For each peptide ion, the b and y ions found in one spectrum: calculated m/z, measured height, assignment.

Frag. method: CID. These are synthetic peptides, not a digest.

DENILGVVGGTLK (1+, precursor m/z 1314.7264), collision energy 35
* 418.266:6 "y4"
* 472.204:6 "b4"
* 475.287:42 "y5"
* 574.356:64 "y6"
* 585.288:5 "b5"
* 642.309:9 "b6"
* 673.424:14 "y7"
* 730.446:74 "y8"
* 741.378:25 "b7"
* 840.446:27 "b8"
* 843.530:48 "y9"
* 897.468:11 "b9"
* 954.489:8 "b10"
* 956.614:17 "y10"
* 1055.537:17 "b11"
* 1070.657:46 "y11"
* 1168.621:11 "b12"
* 1199.699:100 "y12"

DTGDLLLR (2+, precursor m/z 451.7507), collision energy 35
* 175.119:14 "y1"
* 217.082:33 "b2"
* 274.103:1 "b3"
* 288.203:25 "y2"
* 343.713:2 "y6++"
* 389.130:12 "b4"
* 394.237:5 "y7++"
* 401.287:35 "y3"
* 502.214:18 "b5"
* 514.371:21 "y4"
* 615.298:14 "b6"
* 629.398:10 "y5"
* 686.420:100 "y6"
* 728.383:13 "b7"

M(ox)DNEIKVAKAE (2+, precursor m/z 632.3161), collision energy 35
* 219.098:15 "y2"
* 263.070:13 "b2"
* 347.193:33 "y3"
* 374.171:2 "b6++"
* 377.113:15 "b3"
* 379.742:4 "y7++"
* 418.230:39 "y4"
* 459.223:6 "b8++"
* 501.285:78 "y9++"
* 506.155:43 "b4"
* 517.298:48 "y5"
* 523.271:50 "b9++"
* 558.790:100 "b10++"
* 619.239:33 "b5"
* 645.393:48 "y6"
* 747.334:13 "b6"
* 758.477:44 "y7"
* 846.403:41 "b7"
* 887.520:19 "y8"
* 917.440:78 "b8"
* 1001.563:17 "y9"
* 1045.535:26 "b9"
* 1116.589:4 "y10"

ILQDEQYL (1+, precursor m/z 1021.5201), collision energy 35
* 355.234:5 "b3"
* 423.224:5 "y3"
* 470.261:6 "b4"
* 552.266:2 "y4"
* 599.304:24 "b5"
* 667.293:3 "y5"
* 727.362:45 "b6"
* 795.352:15 "y6"
* 890.425:100 "b7"
* 908.436:2 "y7"

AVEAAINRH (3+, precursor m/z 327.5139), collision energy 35
* 156.077:2 "y1"
* 171.113:11 "b2"
* 305.675:5 "y5++"
* 312.178:1 "y2"
* 341.193:6 "y6++"
* 405.714:100 "y7++"
* 426.221:1 "y3"
* 455.249:6 "y8++"

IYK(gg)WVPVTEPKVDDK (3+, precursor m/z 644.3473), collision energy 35
* 260.150:2 "b3++"
* 262.140:38 "y2"
* 277.155:5 "b2"
* 351.195:5 "y6++"
* 402.724:1 "b5++"
* 415.716:1 "y7++"
* 451.250:4 "b6++"
* 466.240:4 "y8++"
* 476.235:1 "y4"
* 500.784:4 "b7++"
* 515.774:3 "y9++"
* 519.293:61 "b3"
* 551.308:2 "b8++"
* 564.301:65 "y10++"
* 604.330:3 "y5"
* 613.835:33 "y11++"
* 615.830:12 "b9++"
* 664.356:1 "b10++"
* 701.383:16 "y6"
* 705.372:12 "b4"
* 706.875:100 "y12++"
* 728.403:2 "b11++"
* 777.938:5 "b12++"
* 804.440:26 "b5"
* 827.944:43 "y13++"
* 830.425:5 "y7"
* 835.451:64 "b13++"
* 892.965:10 "b14++"
* 901.493:7 "b6"
* 909.475:9 "y14++"
* 931.473:14 "y8"
* 1000.561:3 "b7"
* 1030.542:2 "y9"
* 1101.609:2 "b8"
* 1127.594:15 "y10"
* 1230.652:5 "b9"

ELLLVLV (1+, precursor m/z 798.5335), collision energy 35
* 243.134:7 "b2"
* 356.218:3 "b3"
* 443.323:3 "y4"
* 469.302:7 "b4"
* 556.407:4 "y5"
* 568.370:45 "b5"
* 681.455:100 "b6"

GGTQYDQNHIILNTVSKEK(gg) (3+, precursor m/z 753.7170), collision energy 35
* 261.156:8 "y1"
* 344.156:2 "b4"
* 390.198:6 "y2"
* 403.224:2 "y6++"
* 460.246:2 "y7++"
* 501.207:3 "b9++"
* 507.220:7 "b5"
* 516.788:4 "y8++"
* 518.293:12 "y3"
* 557.749:7 "b10++"
* 573.330:3 "y9++"
* 605.325:100 "y4"
* 614.291:22 "b11++"
* 622.247:4 "b6"
* 629.872:2 "y10++"
* 670.833:15 "b12++"
* 698.401:9 "y11++"
* 704.394:61 "y5"
* 727.855:20 "b13++"
* 778.379:16 "b14++"
* 805.441:23 "y6"
* 819.452:38 "y13++"
* 827.913:13 "b15++"
* 864.348:3 "b8"
* 871.429:5 "b16++"
* 876.966:15 "y14++"
* 919.484:22 "y7"
* 935.476:6 "b17++"
* 958.497:50 "y15++"
* 999.998:25 "b18++"
* 1001.407:15 "b9"
* 1022.527:12 "y16++"
* 1032.568:18 "y8"
* 1073.050:2 "y17++"
* 1101.561:1 "y18++"
* 1114.491:4 "b10"
* 1145.652:3 "y9"
* 1227.575:9 "b11"
* 1340.659:2 "b12"

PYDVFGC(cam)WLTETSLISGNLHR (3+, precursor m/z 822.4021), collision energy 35
* 261.123:3 "b2"
* 312.178:3 "y2"
* 342.183:2 "y6++"
* 376.150:24 "b3"
* 398.725:2 "y7++"
* 425.262:2 "y3"
* 475.219:13 "b4"
* 498.783:1 "y9++"
* 539.305:4 "y4"
* 549.307:2 "y10++"
* 596.326:20 "y5"
* 613.828:2 "y11++"
* 622.287:12 "b5"
* 664.352:5 "y12++"
* 679.309:2 "b6"
* 683.358:34 "y6"
* 720.894:3 "y13++"
* 796.442:25 "y7"
* 813.934:8 "y14++"
* 839.339:5 "b7"
* 893.949:11 "y15++"
* 909.526:7 "y8"
* 922.460:68 "y16++"
* 996.559:100 "y9"
* 1025.419:5 "b8"
* 1045.528:24 "y18++"
* 1097.606:6 "y10"
* 1103.042:74 "y19++"
* 1138.503:7 "b9"
* 1146.044:9 "b20++"
* 1184.573:15 "y20++"
* 1226.649:2 "y11"
* 1239.550:2 "b10"
* 1327.696:3 "y12"
* 1368.593:2 "b11"
* 1556.673:1 "b13"
* 1669.757:2 "b14"

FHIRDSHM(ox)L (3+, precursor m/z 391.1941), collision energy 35
* 132.102:7 "y1"
* 277.664:3 "b4++"
* 279.137:40 "y2"
* 285.135:53 "b2"
* 335.177:17 "b5++"
* 378.693:27 "b6++"
* 444.224:100 "y7++"
* 447.222:83 "b7++"
* 503.228:7 "y4"
* 512.753:60 "y8++"
* 520.740:47 "b8++"
* 669.347:3 "b5"

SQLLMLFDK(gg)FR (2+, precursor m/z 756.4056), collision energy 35
* 216.098:3 "b2"
* 322.187:15 "y2"
* 329.182:28 "b3"
* 442.266:18 "b4"
* 470.256:5 "y6++"
* 535.776:7 "y7++"
* 564.325:36 "y3"
* 573.307:17 "b5"
* 592.318:4 "y8++"
* 648.860:22 "y9++"
* 669.350:14 "b10++"
* 679.352:53 "y4"
* 686.391:28 "b6"
* 826.421:100 "y5"
* 833.459:14 "b7"
* 939.505:76 "y6"
* 948.486:7 "b8"
* 1070.545:77 "y7"
* 1183.629:30 "y8"
* 1190.624:10 "b9"
* 1296.713:11 "y9"
* 1337.692:15 "b10"

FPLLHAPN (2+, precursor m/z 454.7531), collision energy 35
* 219.608:2 "y4++"
* 230.114:33 "y2"
* 245.128:12 "b2"
* 301.151:14 "y3"
* 332.692:9 "y6++"
* 340.200:1 "b6++"
* 358.213:6 "b3"
* 381.219:100 "y7++"
* 388.726:28 "b7++"
* 438.210:8 "y4"
* 471.297:2 "b4"
* 551.294:10 "y5"
* 608.355:19 "b5"
* 664.378:33 "y6"
* 679.393:35 "b6"
* 761.430:10 "y7"
* 776.445:17 "b7"

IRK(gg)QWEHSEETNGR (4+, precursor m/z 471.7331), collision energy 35
* 175.119:1 "y1"
* 224.119:3 "y4++"
* 232.140:10 "y2"
* 256.669:2 "b3++"
* 270.192:6 "b2"
* 320.698:13 "b4++"
* 346.183:28 "y3"
* 364.861:2 "b7+++"
* 393.872:6 "b8+++"
* 396.678:4 "y7++"
* 413.738:8 "b5++"
* 415.515:3 "y10+++"
* 436.886:20 "b9+++"
* 447.231:24 "y4"
* 458.201:38 "y11+++"
* 478.259:1 "b6++"
* 479.901:10 "b10+++"
* 512.330:5 "b3"
* 513.583:23 "b11+++"
* 529.729:7 "y9++"
* 538.913:17 "y12+++"
* 546.789:34 "b7++"
* 551.597:3 "b12+++"
* 570.605:2 "b13+++"
* 576.274:17 "y5"
* 590.947:100 "y13+++"
* 622.768:23 "y10++"
* 640.389:3 "b4"
* 654.826:15 "b9++"
* 686.797:1 "y11++"
* 705.316:4 "y6"
* 719.347:34 "b10++"
* 769.871:5 "b11++"
* 792.348:2 "y7"

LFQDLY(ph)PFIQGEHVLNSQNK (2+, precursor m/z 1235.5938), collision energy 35
* 389.218:1 "b3"
* 476.246:1 "y4"
* 504.245:7 "b4"
* 563.286:1 "y10++"
* 590.289:8 "y5"
* 617.329:3 "b5"
* 703.373:15 "y6"
* 757.392:2 "y13++"
* 802.442:5 "y7"
* 805.918:16 "y14++"
* 860.359:24 "b6"
* 927.433:8 "y15++"
* 939.501:11 "y8"
* 940.953:6 "b15++"
* 957.412:2 "b7"
* 983.975:27 "y16++"
* 997.974:2 "b16++"
* 1041.488:11 "y17++"
* 1068.543:3 "y9"
* 1104.480:7 "b8"
* 1105.518:3 "y18++"
* 1125.565:29 "y10"
* 1162.541:15 "b19++"
* 1179.052:11 "y19++"
* 1217.564:48 "b9"
* 1253.623:9 "y11"
* 1345.623:8 "b10"
* 1366.707:8 "y12"
* 1402.644:2 "b11"
* 1513.776:2 "y13"
* 1531.687:5 "b12"
* 1610.828:100 "y14"
* 1668.746:3 "b13"
* 1767.814:13 "b14"
* 1853.858:15 "y15"
* 1880.898:7 "b15"
* 1966.942:2 "y16"
* 1994.941:4 "b16"